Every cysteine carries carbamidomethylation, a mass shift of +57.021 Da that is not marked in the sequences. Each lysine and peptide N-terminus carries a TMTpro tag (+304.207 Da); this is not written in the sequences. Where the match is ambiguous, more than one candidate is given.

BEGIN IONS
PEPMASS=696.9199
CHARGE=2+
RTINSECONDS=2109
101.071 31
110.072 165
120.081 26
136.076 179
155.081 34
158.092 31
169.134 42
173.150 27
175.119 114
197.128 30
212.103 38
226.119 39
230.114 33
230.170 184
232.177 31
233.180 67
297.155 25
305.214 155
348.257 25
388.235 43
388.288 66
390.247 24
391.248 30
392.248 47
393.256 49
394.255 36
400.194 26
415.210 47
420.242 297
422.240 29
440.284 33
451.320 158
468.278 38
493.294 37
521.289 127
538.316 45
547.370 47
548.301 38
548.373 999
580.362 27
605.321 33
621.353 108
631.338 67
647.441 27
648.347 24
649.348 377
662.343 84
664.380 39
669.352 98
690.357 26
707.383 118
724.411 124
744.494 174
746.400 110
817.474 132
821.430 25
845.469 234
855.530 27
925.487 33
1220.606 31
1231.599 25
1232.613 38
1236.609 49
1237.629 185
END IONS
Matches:
1. DTQPVPK, 99%
Mods: only the fixed ones
Elemental formula: C50[13C]14H107N11[15N]4O18
Calculated mass: 1391.8270 Da
Error: -1.2 ppm
Bond coverage: 6 of 6
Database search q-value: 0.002
Cleavage: one end was not made by the enzyme
Residues the ladder does not order: none
Assigned peaks:
- y2, 548.373
- b3, 649.348
- b1, 420.242
- b5, 845.469
- y4, 744.494
- y1, 451.320
- cleaved tag, 305.214
- a5, 817.474
- b2, 521.289
- b4, 746.400
- a3, 621.353
- b3-H2O, 631.338
- a1, 392.248
- PV-CO internal, 169.134
- QP internal, 226.119
- TQ-H2O internal, 212.103
- a2, 493.294
- b6-NH3, 925.487
- TQ internal, 230.114
- Q immonium, 101.071
- PV internal, 197.128
- QPVP internal, 422.240
- y3, 647.441
- y5-NH3, 855.530

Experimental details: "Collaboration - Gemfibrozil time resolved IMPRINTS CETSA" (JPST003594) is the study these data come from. Taxonomy: Homo sapiens. The sample: strain: PC3; fraction: 8. Digest: trypsin. Tandem mass spectra were obtained on Q Exactive by means of HCD fragmentation.